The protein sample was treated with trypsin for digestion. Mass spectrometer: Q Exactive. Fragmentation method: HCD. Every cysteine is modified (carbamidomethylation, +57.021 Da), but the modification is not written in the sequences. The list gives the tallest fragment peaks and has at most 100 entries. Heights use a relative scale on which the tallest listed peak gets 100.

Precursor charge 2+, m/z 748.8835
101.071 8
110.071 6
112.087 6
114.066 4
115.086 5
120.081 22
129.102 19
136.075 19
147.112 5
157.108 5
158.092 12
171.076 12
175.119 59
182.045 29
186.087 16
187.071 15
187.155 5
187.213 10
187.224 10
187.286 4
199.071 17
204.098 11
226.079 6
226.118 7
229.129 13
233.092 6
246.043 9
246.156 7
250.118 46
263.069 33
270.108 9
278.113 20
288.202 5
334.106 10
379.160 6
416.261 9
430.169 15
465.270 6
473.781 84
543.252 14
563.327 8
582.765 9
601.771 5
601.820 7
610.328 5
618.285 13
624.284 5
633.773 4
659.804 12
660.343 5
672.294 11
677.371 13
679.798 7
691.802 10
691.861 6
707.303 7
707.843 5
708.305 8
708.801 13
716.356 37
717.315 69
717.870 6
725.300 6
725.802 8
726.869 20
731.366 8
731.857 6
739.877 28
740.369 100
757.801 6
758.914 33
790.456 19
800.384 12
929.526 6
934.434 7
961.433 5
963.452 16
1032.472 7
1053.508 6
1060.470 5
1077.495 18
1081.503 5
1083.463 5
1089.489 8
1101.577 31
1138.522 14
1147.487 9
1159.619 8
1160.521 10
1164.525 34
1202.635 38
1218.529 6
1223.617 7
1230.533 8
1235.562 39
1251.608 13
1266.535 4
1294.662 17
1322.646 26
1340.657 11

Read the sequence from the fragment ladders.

Precursor neutral mass is 1495.752 Da (m/z 748.8835, charge state 2+).

Start at 19.018 (water plus a proton) and follow the y series from the C-terminus:
y1 175.119: +156.101 = R
y2 246.156: +71.037 = A
y4 416.261: +170.105 = a gap (could be A + V, or G + L/I, in either order)
y5 563.327: +147.066 = F
y6 677.371: +114.044 = N
y7 790.456: +113.085 = L/I
From the end of the y ladder to the whole peptide (MH+): 706.30 = a stretch of undetermined residues

b fragments, read from the N-terminus, starting with one proton (1.007):
b2 278.113: +277.106 = a gap (could be N + Y, in either order)
b3 379.160: +101.047 = T
b(n) 707.303: +328.143 = a stretch of undetermined residues
b(n) 934.434: +227.131 = a gap (could be A + R, or L/I + N, or Q + V, in either order)
b(n) 1081.503: +147.069 = F
b(n) 1138.522: +57.019 = G
b(n) 1251.608: +113.086 = L/I
b(n) 1322.646: +71.038 = A
Last b -> MH+ - H2O (whole peptide): 156.10 = R

Together the steps give <277.106>T<328.143>LNFGLAR, with each open stretch written as its mass. Each L may be isoleucine.

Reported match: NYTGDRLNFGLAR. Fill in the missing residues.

277.106: NY, 277.106 by calculation
328.143: GDR, 328.150 by calculation
Total: 1495.753 Da calculated, 1495.752 Da from the precursor.

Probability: 0.99
Ion assignments: 175.119 is y1 +R, 246.156 is y2 +A, 416.261 is y4 +GL, 563.327 is y5 +F, 677.371 is y6 +N, 790.456 is y7 +L, 473.781 is y8²⁺ +R, 610.328 is y11²⁺ +TGD, 691.861 is y12²⁺ +Y, 278.113 is b2 +NY, 379.160 is b3 +T, 707.303 is b6 +GDR, 934.434 is b8 +LN, 1081.503 is b9 +F, 1138.522 is b10 +G, 1251.608 is b11 +L, 1322.646 is b12 +A, 157.108 is y1-H2O, 158.092 is y1-NH3, 229.129 is y2-NH3, 660.343 is y6-NH3, 929.526 is y8-NH3, 465.270 is y8-NH3²⁺, 1101.577 is y10-NH3, 1202.635 is y11-NH3, 601.820 is y11-NH3²⁺, 250.118 is a2, 1053.508 is a9, 1223.617 is a11, 739.877 is precursor-H2O²⁺, 740.369 is precursor-NH3²⁺, 112.087 is R-NH3 immonium, 120.081 is F immonium, 136.075 is Y immonium